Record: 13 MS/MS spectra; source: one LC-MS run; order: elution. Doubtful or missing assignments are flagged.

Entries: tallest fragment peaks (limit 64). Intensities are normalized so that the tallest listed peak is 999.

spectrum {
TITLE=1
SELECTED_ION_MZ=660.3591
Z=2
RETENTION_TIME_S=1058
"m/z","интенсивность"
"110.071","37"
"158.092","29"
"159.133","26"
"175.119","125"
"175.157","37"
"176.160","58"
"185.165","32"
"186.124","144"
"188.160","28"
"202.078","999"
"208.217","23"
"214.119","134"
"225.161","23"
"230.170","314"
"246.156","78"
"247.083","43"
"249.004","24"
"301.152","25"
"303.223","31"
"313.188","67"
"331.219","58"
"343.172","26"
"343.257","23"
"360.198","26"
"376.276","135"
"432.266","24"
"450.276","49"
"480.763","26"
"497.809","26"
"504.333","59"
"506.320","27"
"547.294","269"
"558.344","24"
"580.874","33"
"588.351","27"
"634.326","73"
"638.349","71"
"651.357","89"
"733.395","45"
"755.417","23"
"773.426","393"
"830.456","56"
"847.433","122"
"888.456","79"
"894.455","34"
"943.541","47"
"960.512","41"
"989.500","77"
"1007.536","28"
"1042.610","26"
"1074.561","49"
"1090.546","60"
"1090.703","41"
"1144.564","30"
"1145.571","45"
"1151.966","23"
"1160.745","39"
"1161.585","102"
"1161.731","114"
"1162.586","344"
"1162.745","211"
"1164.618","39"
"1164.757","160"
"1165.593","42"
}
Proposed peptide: (+229.16)-TTN(+0.98)SVNLNAR
Estimated confidence: confident
Matched peaks:
m/z 158.09: y1-NH3
m/z 175.12: y1
m/z 230.17: cleaved tag
m/z 246.16: y2
m/z 301.15: internal-SVN
m/z 303.22: a1
m/z 331.22: b1
m/z 343.17: y3-NH3
m/z 360.20: y3
m/z 432.27: b2
m/z 547.29: b3
m/z 634.33: b4
m/z 651.36: precursor-H2O++
m/z 733.40: b5
m/z 755.42: y7-H2O
m/z 773.43: y7
m/z 847.43: b6
m/z 888.46: y8
m/z 960.51: b7
m/z 989.50: y9
m/z 1074.56: b8

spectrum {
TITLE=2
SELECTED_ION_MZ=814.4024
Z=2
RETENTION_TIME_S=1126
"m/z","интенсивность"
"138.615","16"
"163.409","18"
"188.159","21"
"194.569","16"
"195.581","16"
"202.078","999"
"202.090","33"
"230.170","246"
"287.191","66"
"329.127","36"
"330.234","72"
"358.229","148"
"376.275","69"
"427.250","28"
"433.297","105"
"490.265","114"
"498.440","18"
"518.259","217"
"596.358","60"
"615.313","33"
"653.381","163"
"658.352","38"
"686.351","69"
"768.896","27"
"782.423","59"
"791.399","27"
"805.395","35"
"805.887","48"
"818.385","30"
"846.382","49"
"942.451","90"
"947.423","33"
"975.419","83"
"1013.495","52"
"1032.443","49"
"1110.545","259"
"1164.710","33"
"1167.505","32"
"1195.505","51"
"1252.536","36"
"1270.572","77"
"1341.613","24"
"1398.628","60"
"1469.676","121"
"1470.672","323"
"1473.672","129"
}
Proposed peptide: (+229.16)-GAC(+57.02)PAC(+57.02)EGYGK(+229.16)
Estimated confidence: confident
Matched peaks:
m/z 230.17: cleaved tag
m/z 287.19: b1
m/z 329.13: internal-AC(+57.02)P
m/z 330.23: a2
m/z 358.23: b2
m/z 376.28: y1
m/z 433.30: y2
m/z 490.27: a3
m/z 518.26: b3
m/z 596.36: y3
m/z 615.31: b4
m/z 653.38: y4
m/z 658.35: a5
m/z 686.35: b5
m/z 782.42: y5
m/z 805.40: precursor-H2O++
m/z 805.89: precursor-NH3++
m/z 818.39: a6
m/z 846.38: b6
m/z 942.45: y6
m/z 947.42: a7
m/z 975.42: b7
m/z 1013.50: y7
m/z 1032.44: b8
m/z 1110.55: y8
m/z 1167.51: a9
m/z 1195.51: b9
m/z 1252.54: b10
m/z 1270.57: y9
m/z 1341.61: y10

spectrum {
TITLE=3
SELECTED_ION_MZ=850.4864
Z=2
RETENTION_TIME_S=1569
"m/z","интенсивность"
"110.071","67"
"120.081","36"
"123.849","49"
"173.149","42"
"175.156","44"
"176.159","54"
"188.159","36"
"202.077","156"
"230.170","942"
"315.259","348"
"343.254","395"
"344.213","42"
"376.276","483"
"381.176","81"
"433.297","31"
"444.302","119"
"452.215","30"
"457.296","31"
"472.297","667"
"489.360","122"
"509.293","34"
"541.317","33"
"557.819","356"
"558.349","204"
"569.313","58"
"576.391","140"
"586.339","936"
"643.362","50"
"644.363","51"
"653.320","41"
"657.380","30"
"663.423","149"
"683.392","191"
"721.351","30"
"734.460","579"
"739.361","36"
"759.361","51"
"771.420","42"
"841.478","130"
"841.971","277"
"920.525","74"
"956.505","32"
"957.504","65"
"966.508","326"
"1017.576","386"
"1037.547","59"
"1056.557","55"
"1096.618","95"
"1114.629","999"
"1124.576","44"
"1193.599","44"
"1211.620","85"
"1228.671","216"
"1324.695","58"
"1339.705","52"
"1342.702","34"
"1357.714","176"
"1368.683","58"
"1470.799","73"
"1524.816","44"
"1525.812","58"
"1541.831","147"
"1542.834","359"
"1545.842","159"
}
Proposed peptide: no peptide assigned

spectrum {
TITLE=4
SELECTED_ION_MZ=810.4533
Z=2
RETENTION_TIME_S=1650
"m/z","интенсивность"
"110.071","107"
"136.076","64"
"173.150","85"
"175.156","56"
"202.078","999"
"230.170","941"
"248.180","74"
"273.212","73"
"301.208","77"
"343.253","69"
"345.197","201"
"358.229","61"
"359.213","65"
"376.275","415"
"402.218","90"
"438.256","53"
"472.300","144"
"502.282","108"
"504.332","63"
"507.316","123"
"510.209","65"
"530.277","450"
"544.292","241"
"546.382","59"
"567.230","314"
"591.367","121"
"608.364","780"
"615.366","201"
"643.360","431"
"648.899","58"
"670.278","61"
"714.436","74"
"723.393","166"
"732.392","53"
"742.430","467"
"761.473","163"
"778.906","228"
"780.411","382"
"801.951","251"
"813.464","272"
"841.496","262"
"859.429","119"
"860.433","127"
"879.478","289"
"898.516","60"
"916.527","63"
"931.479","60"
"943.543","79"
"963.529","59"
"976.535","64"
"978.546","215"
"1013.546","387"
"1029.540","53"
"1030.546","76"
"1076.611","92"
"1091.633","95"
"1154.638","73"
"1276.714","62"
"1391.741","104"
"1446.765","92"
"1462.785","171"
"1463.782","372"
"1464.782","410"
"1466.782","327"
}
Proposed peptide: (+229.16)-AGADLSN(+0.98)AVSGAK(+229.16)
Estimated confidence: fairly confident
Matched peaks:
m/z 230.17: cleaved tag
m/z 273.21: a1
m/z 301.21: b1
m/z 358.23: b2
m/z 376.28: y1
m/z 504.33: y3
m/z 544.29: b4
m/z 591.37: y4
m/z 761.47: y6
m/z 801.95: precursor-NH3++
m/z 859.43: b7
m/z 860.43: b7 M+1
m/z 963.53: y8
m/z 1029.54: b9
m/z 1076.61: y9

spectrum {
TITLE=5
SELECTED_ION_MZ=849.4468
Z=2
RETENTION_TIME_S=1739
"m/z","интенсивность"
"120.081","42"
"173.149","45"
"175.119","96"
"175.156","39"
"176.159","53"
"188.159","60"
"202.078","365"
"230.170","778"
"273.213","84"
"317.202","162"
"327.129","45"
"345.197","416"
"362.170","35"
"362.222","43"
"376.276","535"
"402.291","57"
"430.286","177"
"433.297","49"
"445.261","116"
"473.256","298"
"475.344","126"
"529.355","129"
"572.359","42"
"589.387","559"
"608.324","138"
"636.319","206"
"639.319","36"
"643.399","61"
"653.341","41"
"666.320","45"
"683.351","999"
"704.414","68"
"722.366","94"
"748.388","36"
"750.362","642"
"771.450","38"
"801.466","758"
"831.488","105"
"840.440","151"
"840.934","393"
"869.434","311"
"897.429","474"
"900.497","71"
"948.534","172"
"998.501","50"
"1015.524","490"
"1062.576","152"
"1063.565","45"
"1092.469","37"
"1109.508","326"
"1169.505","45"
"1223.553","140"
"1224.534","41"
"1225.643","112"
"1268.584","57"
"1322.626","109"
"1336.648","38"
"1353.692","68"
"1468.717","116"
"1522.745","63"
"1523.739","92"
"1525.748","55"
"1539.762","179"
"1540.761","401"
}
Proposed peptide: (+229.16)-SIVNQEDPYTFR
Estimated confidence: fairly confident
Matched peaks:
m/z 120.08: imm. F
m/z 175.12: y1
m/z 230.17: cleaved tag
m/z 317.20: b1
m/z 362.17: internal-PYT
m/z 402.29: a2
m/z 430.29: b2
m/z 529.36: b3
m/z 643.40: b4
m/z 666.32: y5-NH3
m/z 683.35: y5
m/z 771.45: b5
m/z 840.44: precursor-H2O++
m/z 900.50: b6
m/z 998.50: b7-NH3
m/z 1015.52: b7
m/z 1268.58: y10

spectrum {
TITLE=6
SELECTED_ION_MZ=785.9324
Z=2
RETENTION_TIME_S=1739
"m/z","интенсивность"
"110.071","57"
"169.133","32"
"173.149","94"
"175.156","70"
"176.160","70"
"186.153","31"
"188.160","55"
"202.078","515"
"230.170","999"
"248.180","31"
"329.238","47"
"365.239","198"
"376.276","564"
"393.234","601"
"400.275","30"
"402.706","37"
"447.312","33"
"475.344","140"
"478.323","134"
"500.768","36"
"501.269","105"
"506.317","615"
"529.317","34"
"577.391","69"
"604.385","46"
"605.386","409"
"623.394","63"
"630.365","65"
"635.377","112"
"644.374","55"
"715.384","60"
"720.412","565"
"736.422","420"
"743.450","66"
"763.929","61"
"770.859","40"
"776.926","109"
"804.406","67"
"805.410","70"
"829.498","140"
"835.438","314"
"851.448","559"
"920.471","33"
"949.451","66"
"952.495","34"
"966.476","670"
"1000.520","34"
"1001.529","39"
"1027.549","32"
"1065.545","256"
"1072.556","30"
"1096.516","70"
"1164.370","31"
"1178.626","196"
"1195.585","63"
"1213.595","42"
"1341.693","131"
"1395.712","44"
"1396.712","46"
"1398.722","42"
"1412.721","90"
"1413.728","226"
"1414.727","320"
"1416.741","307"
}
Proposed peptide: (+229.16)-YLVN(+0.98)DTC(+57.02)VK(+229.16)
Estimated confidence: confident
Matched peaks:
m/z 230.17: cleaved tag
m/z 365.24: a1
m/z 376.28: y1
m/z 393.23: b1
m/z 475.34: y2
m/z 478.32: a2
m/z 506.32: b2
m/z 577.39: a3
m/z 605.39: b3
m/z 635.38: y3
m/z 720.41: b4
m/z 736.42: y4
m/z 776.93: precursor-H2O++
m/z 835.44: b5
m/z 851.45: y5
m/z 949.45: y6-NH3
m/z 966.48: y6
m/z 1065.55: y7
m/z 1096.52: b7
m/z 1178.63: y8
m/z 1195.59: b8

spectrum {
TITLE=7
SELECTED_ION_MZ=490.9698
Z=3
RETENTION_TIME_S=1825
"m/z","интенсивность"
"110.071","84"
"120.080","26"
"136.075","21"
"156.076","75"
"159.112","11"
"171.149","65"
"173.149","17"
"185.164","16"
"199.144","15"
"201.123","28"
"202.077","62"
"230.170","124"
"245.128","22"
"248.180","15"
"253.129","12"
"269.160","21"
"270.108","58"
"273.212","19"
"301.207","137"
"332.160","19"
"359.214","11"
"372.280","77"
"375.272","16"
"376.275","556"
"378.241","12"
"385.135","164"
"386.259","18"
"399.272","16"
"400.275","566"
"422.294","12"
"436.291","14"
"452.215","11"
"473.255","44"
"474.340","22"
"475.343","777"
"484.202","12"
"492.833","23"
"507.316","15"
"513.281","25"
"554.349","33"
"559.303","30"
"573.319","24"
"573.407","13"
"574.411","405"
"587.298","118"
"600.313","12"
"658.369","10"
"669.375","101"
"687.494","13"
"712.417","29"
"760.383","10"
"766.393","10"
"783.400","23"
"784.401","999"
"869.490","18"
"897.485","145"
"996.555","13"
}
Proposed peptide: (+229.16)-AVPGDDIVVK(+229.16)
Estimated confidence: confident
Matched peaks:
m/z 171.15: internal-VV-CO
m/z 199.14: internal-VV
m/z 230.17: cleaved tag
m/z 270.11: internal-PGD
m/z 273.21: a1
m/z 301.21: b1
m/z 372.28: a2
m/z 376.28: y1
m/z 385.14: internal-PGDD
m/z 400.28: b2
m/z 475.34: y2
m/z 554.35: b4
m/z 574.41: y3
m/z 669.38: b5
m/z 687.49: y4
m/z 766.39: b6-H2O
m/z 784.40: b6
m/z 869.49: a7
m/z 897.49: b7
m/z 996.56: b8

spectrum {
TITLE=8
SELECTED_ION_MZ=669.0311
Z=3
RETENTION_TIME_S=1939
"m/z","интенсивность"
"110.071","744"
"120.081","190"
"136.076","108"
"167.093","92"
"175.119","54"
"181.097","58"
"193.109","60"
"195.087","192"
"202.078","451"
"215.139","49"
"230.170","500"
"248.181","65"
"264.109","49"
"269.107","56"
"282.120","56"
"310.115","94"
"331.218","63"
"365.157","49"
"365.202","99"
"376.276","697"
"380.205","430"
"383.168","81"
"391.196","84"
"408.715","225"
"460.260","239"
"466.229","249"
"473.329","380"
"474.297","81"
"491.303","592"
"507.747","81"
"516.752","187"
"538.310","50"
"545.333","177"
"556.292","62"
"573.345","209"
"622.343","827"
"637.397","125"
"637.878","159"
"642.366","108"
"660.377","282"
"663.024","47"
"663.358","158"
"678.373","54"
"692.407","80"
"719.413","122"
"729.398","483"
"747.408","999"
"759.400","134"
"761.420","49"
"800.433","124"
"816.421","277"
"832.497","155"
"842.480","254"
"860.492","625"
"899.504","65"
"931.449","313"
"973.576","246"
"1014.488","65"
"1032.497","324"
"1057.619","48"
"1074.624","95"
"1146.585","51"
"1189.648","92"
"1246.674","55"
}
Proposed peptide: (+229.16)-GDEEALSTLIHR(+14.02)HQR
Estimated confidence: doubtful
Matched peaks:
m/z 110.07: imm. H
m/z 175.12: y1
m/z 230.17: cleaved tag
m/z 637.88: y10++
m/z 663.02: precursor-H2O+++
m/z 663.36: precursor-NH3+++
m/z 729.40: y12-NH3++
m/z 747.41: y5
m/z 860.49: y6
m/z 931.45: b7
m/z 973.58: y7
m/z 1014.49: b8-H2O
m/z 1032.50: b8
m/z 1074.62: y8

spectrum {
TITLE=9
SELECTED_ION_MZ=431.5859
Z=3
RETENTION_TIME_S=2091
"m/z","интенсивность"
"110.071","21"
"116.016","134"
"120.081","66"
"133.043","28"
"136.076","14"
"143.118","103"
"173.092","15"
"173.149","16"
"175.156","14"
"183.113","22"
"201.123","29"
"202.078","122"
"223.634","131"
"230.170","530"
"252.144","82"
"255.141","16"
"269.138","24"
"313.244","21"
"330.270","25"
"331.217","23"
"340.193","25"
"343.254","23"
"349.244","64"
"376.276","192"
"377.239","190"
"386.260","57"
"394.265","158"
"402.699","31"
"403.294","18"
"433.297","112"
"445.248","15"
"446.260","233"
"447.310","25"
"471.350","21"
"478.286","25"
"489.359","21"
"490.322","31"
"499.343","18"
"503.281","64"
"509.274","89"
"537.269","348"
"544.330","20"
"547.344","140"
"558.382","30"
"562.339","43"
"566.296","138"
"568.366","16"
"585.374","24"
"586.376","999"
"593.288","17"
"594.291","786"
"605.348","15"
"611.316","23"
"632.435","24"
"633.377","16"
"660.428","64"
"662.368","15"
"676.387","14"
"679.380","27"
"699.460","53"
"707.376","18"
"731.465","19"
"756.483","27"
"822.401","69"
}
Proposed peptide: (+229.16)-FC(+57.02)GID(-18.01)LK(+229.16)
Estimated confidence: fairly confident
Matched peaks:
m/z 120.08: imm. F
m/z 133.04: imm. C(cam)
m/z 230.17: cleaved tag
m/z 349.24: a1
m/z 376.28: y1
m/z 377.24: b1
m/z 471.35: y2-H2O
m/z 489.36: y2
m/z 509.27: a2
m/z 537.27: b2
m/z 566.30: a3
m/z 568.37: y3-H2O
m/z 586.38: y3
m/z 594.29: b3
m/z 679.38: a4
m/z 699.46: y4
m/z 707.38: b4
m/z 756.48: y5

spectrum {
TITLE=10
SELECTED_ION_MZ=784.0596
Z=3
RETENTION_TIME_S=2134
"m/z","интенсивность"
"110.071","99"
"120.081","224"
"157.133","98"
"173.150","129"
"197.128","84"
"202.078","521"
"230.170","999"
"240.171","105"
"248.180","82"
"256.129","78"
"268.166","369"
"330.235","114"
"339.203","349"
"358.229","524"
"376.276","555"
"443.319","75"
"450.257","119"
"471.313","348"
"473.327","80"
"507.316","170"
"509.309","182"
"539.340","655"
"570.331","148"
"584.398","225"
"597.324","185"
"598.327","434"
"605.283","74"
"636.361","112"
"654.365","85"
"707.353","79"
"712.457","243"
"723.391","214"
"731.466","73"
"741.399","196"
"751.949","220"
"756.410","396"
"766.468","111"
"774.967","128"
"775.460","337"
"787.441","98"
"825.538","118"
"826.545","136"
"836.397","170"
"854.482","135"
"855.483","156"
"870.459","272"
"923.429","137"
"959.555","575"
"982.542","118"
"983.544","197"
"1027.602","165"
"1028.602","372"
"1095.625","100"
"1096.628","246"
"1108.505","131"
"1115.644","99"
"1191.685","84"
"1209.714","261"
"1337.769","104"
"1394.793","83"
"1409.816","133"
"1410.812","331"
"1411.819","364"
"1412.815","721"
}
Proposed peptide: (+229.16)-DFTNESGQTATVFSEMK(+229.16)
Estimated confidence: fairly confident
Matched peaks:
m/z 120.08: imm. F
m/z 230.17: cleaved tag
m/z 376.28: y1
m/z 507.32: y2
m/z 636.36: y3
m/z 707.35: b4
m/z 723.39: y4
m/z 836.40: b5
m/z 870.46: y5
m/z 923.43: b6
m/z 1108.51: b8

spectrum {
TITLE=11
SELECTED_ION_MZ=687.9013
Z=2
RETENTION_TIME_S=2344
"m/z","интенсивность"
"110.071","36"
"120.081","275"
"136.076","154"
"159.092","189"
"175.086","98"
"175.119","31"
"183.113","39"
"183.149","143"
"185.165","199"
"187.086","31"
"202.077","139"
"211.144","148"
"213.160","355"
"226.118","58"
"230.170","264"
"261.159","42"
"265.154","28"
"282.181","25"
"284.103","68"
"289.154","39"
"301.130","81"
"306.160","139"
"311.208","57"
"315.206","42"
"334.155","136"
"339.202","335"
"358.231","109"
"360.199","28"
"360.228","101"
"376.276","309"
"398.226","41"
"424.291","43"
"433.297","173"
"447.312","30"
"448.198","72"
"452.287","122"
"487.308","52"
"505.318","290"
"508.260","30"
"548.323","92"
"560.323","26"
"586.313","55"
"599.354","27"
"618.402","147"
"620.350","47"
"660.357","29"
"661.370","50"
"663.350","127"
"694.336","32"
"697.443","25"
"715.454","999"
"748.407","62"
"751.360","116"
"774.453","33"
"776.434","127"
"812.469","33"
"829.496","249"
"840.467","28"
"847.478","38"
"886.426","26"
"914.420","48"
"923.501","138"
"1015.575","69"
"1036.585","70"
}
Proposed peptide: IVFWNPLEK(+229.16)
Estimated confidence: confident
Matched peaks:
m/z 120.08: imm. F
m/z 159.09: imm. W
m/z 183.15: internal-PL-CO
m/z 185.17: a2
m/z 211.14: internal-PL
m/z 213.16: b2
m/z 230.17: cleaved tag
m/z 301.13: internal-WN
m/z 306.16: internal-FW-CO
m/z 334.16: internal-FW
m/z 358.23: y4++
m/z 360.23: b3
m/z 376.28: y1
m/z 448.20: internal-FWN
m/z 487.31: y2-H2O
m/z 505.32: y2
m/z 618.40: y3
m/z 697.44: y4-H2O
m/z 715.45: y4
m/z 812.47: y5-NH3
m/z 829.50: y5
m/z 1015.58: y6

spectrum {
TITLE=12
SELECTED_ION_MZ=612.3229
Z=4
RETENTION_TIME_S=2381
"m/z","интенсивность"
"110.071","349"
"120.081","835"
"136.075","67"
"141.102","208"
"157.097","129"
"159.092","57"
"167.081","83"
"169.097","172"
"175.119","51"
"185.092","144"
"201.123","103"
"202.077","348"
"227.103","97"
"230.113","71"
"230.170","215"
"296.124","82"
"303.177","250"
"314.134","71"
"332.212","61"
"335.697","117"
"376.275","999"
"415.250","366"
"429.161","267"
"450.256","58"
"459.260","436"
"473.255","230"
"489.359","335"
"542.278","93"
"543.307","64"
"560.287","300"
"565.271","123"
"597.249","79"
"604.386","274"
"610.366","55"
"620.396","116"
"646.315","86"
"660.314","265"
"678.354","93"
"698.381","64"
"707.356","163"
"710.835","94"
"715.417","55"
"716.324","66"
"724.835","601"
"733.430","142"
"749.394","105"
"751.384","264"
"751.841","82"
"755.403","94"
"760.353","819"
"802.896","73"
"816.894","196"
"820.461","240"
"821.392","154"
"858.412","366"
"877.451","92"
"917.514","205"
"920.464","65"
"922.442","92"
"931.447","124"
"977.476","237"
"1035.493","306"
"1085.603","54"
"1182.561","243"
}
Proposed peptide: (+229.16)-GQPWGSTASVQLQQAIFDQR
Estimated confidence: fairly confident
Matched peaks:
m/z 120.08: imm. F
m/z 159.09: imm. W
m/z 175.12: y1
m/z 230.17: cleaved tag
m/z 303.18: y2
m/z 415.25: b2
m/z 565.27: y4
m/z 678.35: y5
m/z 698.38: b4
m/z 749.39: y6
m/z 755.40: b5
m/z 877.45: y7

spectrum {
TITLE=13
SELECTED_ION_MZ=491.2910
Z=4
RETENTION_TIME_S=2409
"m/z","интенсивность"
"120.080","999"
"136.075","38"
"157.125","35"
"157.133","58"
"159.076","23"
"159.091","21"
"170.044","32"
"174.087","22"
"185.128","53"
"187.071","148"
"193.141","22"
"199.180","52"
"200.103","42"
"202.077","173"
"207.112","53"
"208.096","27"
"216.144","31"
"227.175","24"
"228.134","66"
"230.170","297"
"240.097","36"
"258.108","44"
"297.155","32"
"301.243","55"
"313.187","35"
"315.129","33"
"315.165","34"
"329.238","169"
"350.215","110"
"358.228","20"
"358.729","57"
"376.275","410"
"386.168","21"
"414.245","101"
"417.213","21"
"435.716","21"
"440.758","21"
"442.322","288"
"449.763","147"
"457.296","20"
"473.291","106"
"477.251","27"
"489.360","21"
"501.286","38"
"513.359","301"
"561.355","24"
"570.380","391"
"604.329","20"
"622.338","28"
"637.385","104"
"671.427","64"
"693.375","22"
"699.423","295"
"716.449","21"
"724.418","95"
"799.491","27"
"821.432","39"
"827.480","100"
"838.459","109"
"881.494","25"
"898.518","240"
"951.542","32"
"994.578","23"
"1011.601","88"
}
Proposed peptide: (+229.16)-VIAGEQAIINSFNK(+229.16)
Estimated confidence: confident
Matched peaks:
m/z 120.08: imm. F
m/z 157.13: internal-IA-CO
m/z 159.08: internal-GE-CO
m/z 185.13: internal-IA
m/z 187.07: internal-GE
m/z 199.18: internal-II-CO
m/z 200.10: internal-QA
m/z 227.18: internal-II
m/z 228.13: internal-IN
m/z 230.17: cleaved tag
m/z 240.10: internal-EQ-H2O
m/z 258.11: internal-EQ
m/z 297.16: internal-INS-H2O
m/z 301.24: a1
m/z 313.19: internal-QAI
m/z 315.13: internal-GEQ
m/z 315.17: internal-INS
m/z 329.24: b1
m/z 376.28: y1
m/z 386.17: internal-AGEQ
m/z 442.32: b2
m/z 473.29: y2-NH3
m/z 513.36: b3
m/z 570.38: b4
m/z 637.39: y3
m/z 671.43: a5
m/z 699.42: b5
m/z 724.42: y4
m/z 799.49: a6
m/z 821.43: y5-NH3
m/z 827.48: b6
m/z 838.46: y5
m/z 881.49: b7-NH3
m/z 898.52: b7
m/z 951.54: y6
m/z 994.58: b8-NH3
m/z 1011.60: b8

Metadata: Sampled organism(s): Chryseobacterium sp. P567. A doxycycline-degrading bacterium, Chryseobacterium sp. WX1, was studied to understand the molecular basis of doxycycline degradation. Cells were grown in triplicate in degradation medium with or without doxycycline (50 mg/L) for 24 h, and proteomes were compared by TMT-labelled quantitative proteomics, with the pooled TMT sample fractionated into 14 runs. Sample details: strain: WX1; material: cells; time: 24 h; medium: doxycycline degradation medium. Protein cleavage by trypsin. MS instrument: Orbitrap Exploris 480 | fragmentation: HCD.